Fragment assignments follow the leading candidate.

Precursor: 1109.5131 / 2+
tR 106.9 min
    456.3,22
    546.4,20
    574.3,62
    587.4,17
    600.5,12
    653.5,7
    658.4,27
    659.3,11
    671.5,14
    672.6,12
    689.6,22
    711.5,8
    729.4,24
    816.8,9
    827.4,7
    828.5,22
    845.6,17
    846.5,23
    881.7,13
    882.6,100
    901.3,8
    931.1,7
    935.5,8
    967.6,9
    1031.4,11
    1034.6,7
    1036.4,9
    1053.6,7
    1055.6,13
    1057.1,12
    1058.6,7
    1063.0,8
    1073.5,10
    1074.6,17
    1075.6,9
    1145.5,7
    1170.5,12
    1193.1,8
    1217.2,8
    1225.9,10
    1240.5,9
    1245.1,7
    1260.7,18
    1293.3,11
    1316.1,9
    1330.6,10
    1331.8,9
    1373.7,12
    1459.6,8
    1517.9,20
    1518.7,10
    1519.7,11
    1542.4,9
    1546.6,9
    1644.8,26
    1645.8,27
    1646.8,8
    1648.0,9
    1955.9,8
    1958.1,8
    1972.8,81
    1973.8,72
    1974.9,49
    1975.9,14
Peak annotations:
1972.8 b19+
1973.8 b19+ iso1
574.3 y6+
658.4 b6+
1645.8 b15+ iso1
1644.8 b15+
729.4 b7+
456.3 b4+
828.5 b8+
689.6 y7+
546.4 y10++
1260.7 y12-NH3+
845.6 y8+
587.4 b5+
1074.6 y10-NH3+
671.5 y7-H2O+
1373.7 b13+
659.3 b6+ iso1
1073.5 y10-H2O+
816.8 y16++
1075.6 y10-NH3+ iso1
1955.9 b19-NH3+
711.5 b7-H2O+
827.4 y8-H2O+
Likeliest peptide: (ac)-ANIDMAAVLADMDRDAAADAR - confident, 99%
Precursor error: -1.7 ppm
Intensity explained: 52%
Bonds covered: 10 of 20
Observed mass: 2217.012 Da

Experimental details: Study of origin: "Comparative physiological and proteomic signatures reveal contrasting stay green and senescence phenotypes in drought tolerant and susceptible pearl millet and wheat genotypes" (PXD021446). Species listed for the study: Triticum aestivum and [Pennisetum] glaucum subsp. monodii. Recorded for this sample: extract: total protein, SDS-PAGE pre-fractionated, in-gel tryptic digest. Protein digestion was performed with trypsin. Note that the data were acquired on LTQ Orbitrap Elite with CID fragmentation. Fragment tolerance: 0.5 m/z.